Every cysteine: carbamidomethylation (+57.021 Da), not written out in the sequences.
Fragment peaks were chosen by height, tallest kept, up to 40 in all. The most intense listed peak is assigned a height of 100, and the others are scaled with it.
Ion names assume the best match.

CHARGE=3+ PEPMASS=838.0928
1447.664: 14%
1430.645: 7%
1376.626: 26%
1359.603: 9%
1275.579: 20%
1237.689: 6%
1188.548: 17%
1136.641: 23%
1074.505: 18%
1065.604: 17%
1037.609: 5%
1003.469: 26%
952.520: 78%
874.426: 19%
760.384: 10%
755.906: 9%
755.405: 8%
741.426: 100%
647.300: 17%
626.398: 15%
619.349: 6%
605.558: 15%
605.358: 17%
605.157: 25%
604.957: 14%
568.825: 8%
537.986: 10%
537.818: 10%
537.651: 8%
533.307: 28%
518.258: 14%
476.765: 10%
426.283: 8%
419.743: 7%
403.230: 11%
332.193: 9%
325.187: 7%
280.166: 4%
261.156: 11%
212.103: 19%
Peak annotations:
ion	m/z
y2+ +NK	261.156
y3+ +A	332.193
y4+ +A	403.230
y5+ +D	518.258
y6+ +E	647.300
y7+ +L	760.384
y8+ +N	874.426
y9+ +E	1003.469
y10+ +A	1074.505
y11+ +N	1188.548
y12+ +S	1275.579
y13+ +T	1376.626
y14+ +A	1447.664
b4+	426.283
b6+ +SL	626.398
b7+ +D	741.426
b8++ +P	419.743
b9+ +N	952.520
b9++	476.765
b10+ +L	1065.604
b10++	533.307
b11+ +A	1136.641
b11++	568.825
b12+ +T	1237.689
b12++	619.349
b15++ +SNA	755.405
y13-NH3+	1359.603
y14-NH3+	1430.645
a10+	1037.609
int(PN)	212.103
int(PNL)	325.187
b15++ iso1	755.906
Putative IDs:
#1 RAVVSLDPNLATSNAENLEDAANK: 99%
PTMs: none; Monoisotopic mass: 2511.2565 Da; Precursor mass error: +0.0 ppm; Intensity explained: 85%; Protein: Centrosome and spindle pole-associated protein 1 (CSPP1, Q1MSJ5); Protein positions: 714-737; Species: Homo sapiens

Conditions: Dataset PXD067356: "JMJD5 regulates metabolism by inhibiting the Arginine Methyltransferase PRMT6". Organisms in this study: Homo sapiens and Mus musculus. Digestion was done with trypsin. The peptide ions were fragmented by HCD; the mass spectrometer was Orbitrap Fusion Lumos.